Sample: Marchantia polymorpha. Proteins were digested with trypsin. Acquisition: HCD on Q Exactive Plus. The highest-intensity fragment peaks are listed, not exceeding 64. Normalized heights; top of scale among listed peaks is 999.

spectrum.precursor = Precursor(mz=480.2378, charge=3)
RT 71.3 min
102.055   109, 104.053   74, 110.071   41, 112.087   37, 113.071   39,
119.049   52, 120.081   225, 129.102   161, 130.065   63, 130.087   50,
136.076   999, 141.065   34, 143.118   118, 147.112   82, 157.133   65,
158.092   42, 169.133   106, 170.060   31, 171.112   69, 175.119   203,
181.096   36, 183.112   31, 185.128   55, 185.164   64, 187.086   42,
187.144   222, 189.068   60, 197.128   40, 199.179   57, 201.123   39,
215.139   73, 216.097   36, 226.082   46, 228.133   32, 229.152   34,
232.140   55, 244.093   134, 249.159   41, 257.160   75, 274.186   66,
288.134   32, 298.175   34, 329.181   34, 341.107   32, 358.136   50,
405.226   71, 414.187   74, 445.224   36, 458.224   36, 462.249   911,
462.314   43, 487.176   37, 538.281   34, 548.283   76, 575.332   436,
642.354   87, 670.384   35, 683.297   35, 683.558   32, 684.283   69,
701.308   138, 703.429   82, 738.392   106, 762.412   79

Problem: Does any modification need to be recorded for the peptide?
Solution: No modification to report.

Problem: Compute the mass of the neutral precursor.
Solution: 1437.692 Da, the result of (m/z minus 1.00728) times 3.

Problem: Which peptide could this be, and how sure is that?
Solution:
* TLNENEYIGMVR (99%)

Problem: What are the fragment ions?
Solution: y_1 175.119, y_2 274.186, y_3 405.226, y_4 462.249, y_5 575.332, y_6 738.392, b_2 215.139, b_3 329.181, b_4 458.224, b_6 701.308, y_1-NH3 158.092, y_2-NH3 257.160, y_4-NH3 445.224, b_2-H2O 197.128, b_6-H2O 683.297, b_6-NH3 684.283, a_2 187.144, int IG-CO 143.118, int IG 171.112, int GM 189.068, int NE-CO 216.097, int NE-H2O 226.082, int LN 228.133, int NE 244.093, int NEN 358.136, int NENE 487.176, imm E 102.055, imm M 104.053, imm R-NH3 112.087, imm Y 136.076

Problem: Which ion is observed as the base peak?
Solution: m/z 136.076 is imm Y: the immonium ion of tyrosine.

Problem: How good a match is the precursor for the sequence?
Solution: Expected m/z 480.2380; deviation -0.4 ppm.

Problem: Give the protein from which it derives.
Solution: Geranylgeranyl diphosphate reductase, chloroplastic (AXG93_2997s1060, A0A176VRI8), residues 196 to 207; the same sequence is also encoded elsewhere (other genes: 1).